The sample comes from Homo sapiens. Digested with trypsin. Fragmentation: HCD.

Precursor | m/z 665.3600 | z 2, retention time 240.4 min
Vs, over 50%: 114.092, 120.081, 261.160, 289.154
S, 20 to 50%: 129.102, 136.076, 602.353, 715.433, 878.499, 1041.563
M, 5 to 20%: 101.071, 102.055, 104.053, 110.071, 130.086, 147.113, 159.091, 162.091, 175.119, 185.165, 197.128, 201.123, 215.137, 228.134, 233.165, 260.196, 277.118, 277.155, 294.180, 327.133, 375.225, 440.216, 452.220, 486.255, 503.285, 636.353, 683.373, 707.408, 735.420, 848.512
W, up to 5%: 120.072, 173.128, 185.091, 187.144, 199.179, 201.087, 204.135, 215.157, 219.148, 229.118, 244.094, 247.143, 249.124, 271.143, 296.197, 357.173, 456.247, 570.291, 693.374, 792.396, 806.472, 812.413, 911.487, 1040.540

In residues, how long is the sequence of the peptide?
It contains 10 residues.

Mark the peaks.
147.113: y_1
260.196: y_2
375.225: y_3
503.285: y_4
602.353: y_5
715.433: y_6
878.499: y_7
1041.563: y_8
289.154: b_2
452.220: b_3
129.102: y_1-H2O
130.086: y_1-NH3
486.255: y_4-NH3
271.143: b_2-H2O
114.092: a_1
261.160: a_2
201.123: internal DL-CO
228.134: internal VQ
229.118: internal DL
244.094: internal QD
277.155: internal YL
327.133: internal YY
440.216: internal YYL
456.247: internal LVQD
101.071: imm. Q
120.081: imm. F
136.076: imm. Y

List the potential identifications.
{"[Acetyl]-VFYYLVQDLK": "99%"}
Likely co-fragmented peptide: IPPNATLVFEVELFEFK, 3+, precursor 665.03. Ions: y_2 294.180, y_4 570.291, y_5 683.373, b_7 707.408, y_7 911.487